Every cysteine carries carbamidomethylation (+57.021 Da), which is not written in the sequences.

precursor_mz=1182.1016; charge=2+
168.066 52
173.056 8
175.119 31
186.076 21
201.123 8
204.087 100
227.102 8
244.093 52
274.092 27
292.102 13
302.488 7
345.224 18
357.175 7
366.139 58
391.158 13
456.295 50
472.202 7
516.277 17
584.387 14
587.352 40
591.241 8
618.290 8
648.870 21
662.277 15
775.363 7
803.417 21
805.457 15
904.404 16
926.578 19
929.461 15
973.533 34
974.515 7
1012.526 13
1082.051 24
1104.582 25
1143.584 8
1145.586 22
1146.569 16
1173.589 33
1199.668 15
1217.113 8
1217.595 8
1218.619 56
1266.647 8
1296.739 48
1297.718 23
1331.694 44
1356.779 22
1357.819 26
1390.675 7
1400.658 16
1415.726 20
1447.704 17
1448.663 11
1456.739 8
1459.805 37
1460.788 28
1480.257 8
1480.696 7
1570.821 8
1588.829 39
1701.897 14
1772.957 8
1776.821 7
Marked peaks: y1 at 175.119, y3 at 345.224, y5 at 587.352, y7 at 803.417, y9 at 973.533, y10 at 1104.582, y11 at 1218.619, y12 at 1331.694, y13 at 1459.805, y14 at 1588.829, y15 at 1701.897, y16 at 1772.957, y19(2+) at 1082.051, y20(2+) at 1146.569, b5 at 591.241, b6 at 662.277, b7 at 775.363, b8 at 904.404, b10 at 1145.586, b12 at 1390.675, b13 at 1447.704, b16 at 1776.821, y14-18 at 1570.821, prec-17(2+) at 1173.589, int(FQD) at 391.158
Ranked matches: {"AEFQDALEKLNMGITDLQ[Deamidated]GLR": "98%"}
Chemical formula: C102H167N27O35S
Calculated monoisotopic mass: 2362.1839 Da
Error: +2.0 ppm
Bond coverage: 15 of 20
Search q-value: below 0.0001
Precursor neutral mass: 2362.189 Da
Order not shown by the fragments: F3-D5, T15-D16, L17-Q18, G19-L20

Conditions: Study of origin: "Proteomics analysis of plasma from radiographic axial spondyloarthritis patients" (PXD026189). Taxonomy: Homo sapiens. Recorded for this sample: material: depleted plasma; treatment: adalimumab; clinical group: axial spondyloarthritis, responder. Proteolysis: trypsin. Run on Q Exactive HF.